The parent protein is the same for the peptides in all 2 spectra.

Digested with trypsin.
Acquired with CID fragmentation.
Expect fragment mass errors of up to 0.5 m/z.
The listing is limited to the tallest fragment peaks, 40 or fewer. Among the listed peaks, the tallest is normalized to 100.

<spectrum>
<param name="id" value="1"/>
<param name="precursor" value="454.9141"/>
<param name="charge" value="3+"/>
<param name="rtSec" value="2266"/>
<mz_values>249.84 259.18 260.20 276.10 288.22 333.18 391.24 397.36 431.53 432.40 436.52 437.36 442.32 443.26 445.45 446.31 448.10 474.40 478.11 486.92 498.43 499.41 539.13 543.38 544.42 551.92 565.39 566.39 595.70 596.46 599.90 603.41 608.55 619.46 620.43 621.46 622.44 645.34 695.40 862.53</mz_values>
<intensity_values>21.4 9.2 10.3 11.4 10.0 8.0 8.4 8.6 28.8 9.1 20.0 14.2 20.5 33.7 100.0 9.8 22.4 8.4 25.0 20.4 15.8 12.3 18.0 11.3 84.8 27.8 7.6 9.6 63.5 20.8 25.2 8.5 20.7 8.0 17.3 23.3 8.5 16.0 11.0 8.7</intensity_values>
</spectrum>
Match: FQDQKLELVDK [0.98]
Assigned peaks: b2-NH3 (259.18) | b2 (276.10) | b3 (391.24) | b7++ (445.45) | y4 (474.40) | y8++ (486.92) | y9++ (544.42) | y5 (603.41) | y10++ (608.55) | a5 (619.46)

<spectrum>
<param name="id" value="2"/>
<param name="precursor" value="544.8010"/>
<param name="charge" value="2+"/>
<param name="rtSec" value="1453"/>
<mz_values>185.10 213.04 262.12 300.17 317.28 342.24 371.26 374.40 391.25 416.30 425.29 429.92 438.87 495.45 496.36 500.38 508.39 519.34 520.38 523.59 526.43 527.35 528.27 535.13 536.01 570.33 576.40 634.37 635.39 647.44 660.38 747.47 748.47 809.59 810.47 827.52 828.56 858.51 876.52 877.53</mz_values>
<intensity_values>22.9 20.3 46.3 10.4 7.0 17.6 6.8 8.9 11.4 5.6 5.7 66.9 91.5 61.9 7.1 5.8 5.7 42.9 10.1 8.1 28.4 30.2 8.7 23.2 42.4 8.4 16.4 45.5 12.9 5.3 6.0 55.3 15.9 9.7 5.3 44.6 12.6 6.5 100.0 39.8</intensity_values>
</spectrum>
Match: VIELDKESR [0.99]
Assigned peaks: a2 (185.10) | y2 (262.12) | b3 (342.24) | y6++ (374.40) | y3 (391.25) | y7++ (438.87) | y8++ (495.45) | y4 (519.34) | y4 isotope (520.38) | prec-H2O++ (536.01) | b5 (570.33) | y5 (634.37) | y5 isotope (635.39) | y6 (747.47) | y6 isotope (748.47) | b7 (827.52) | b7 isotope (828.56) | y7-H2O (858.51) | y7 (876.52) | y7 isotope (877.53)

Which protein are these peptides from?
Serine--tRNA ligase (SAMN02745229_03293, A0A1M6C6Y1, Butyrivibrio fibrisolvens).

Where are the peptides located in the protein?
FQDQKLELVDK (22-32), VIELDKESR (33-41).

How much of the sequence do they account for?
They cover 5% of the protein, 20 of its 429 residues.